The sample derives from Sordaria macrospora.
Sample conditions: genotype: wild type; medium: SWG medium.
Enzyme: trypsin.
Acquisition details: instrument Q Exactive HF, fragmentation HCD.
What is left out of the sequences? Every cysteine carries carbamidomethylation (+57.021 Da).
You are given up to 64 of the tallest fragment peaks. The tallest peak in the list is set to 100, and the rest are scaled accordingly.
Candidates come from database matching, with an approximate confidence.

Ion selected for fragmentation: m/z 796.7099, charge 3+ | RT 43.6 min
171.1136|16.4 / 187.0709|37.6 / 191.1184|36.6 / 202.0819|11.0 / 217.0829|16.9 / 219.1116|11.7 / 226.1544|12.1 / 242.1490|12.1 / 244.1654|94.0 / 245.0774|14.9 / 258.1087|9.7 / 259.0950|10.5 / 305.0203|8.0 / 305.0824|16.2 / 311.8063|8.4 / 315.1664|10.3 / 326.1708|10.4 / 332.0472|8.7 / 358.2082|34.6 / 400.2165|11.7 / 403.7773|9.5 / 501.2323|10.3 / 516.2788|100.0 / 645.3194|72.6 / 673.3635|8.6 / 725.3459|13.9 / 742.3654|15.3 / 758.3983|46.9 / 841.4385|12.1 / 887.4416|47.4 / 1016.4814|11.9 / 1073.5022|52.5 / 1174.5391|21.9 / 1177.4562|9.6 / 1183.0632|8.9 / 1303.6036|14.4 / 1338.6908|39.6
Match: GLAGESNLVDEETGEELEGTNPK, probability 99%
Chemical formula: C98H158N26O43; Calculated mass: 2387.0976 Da; Precursor error: +4.3 ppm; Bond coverage: 14 of 22; Protein match: CENP-V/GFA domain-containing protein (SMACR_07608, A0A8S8ZZB8); Location: 188-210; Species: Sordaria macrospora
Explained peaks:
y5: 516.2788
y2: 244.1654
y6: 645.3194
y10: 1073.5022
y8: 887.4416
y7: 758.3983
internal-GE: 187.0709
y3: 358.2082
y11: 1174.5391
internal-ES: 217.0829
b2: 171.1136
b8: 742.3654
internal-DE: 245.0774
y12: 1303.6036
b8-NH3: 725.3459
b3: 242.1490
y2-H2O: 226.1544
b9: 841.4385
y9: 1016.4814
internal-SN: 202.0819
internal-SNL: 315.1664
internal-AGE: 258.1087